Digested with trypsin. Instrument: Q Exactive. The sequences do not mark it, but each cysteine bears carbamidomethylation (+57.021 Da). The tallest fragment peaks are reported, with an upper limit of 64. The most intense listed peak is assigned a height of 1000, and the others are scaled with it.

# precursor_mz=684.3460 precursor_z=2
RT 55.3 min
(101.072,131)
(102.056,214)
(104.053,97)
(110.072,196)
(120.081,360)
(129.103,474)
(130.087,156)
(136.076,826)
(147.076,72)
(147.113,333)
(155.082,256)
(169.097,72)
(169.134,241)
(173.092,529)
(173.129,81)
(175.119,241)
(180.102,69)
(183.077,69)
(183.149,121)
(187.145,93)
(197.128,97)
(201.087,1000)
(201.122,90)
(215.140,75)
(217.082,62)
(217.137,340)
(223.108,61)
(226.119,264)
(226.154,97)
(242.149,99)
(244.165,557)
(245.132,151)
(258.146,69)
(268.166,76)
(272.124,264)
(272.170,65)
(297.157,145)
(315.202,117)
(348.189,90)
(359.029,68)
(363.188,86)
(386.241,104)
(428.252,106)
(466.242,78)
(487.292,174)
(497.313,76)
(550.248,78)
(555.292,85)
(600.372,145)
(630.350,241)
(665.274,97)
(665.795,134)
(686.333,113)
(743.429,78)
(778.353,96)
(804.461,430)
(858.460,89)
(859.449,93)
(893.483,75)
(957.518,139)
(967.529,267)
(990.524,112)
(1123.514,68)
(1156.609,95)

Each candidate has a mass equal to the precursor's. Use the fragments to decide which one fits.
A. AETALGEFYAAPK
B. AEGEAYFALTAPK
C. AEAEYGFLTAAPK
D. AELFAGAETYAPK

Candidate C.

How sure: 99%
Peak annotations:
ion	m/z
y1	147.113
y2	244.165
y3	315.202
y4	386.241
y5	487.292
y6	600.372
y8	804.461
y9	967.529
b2	201.087
b3	272.124
y1-H2O	129.103
y1-NH3	130.087
y2-H2O	226.154
b2-H2O	183.077
a2	173.092
internal AP	169.097
internal LT-CO	187.145
internal LT-H2O	197.128
internal LT	215.140
E immonium	102.056
F immonium	120.081
Y immonium	136.076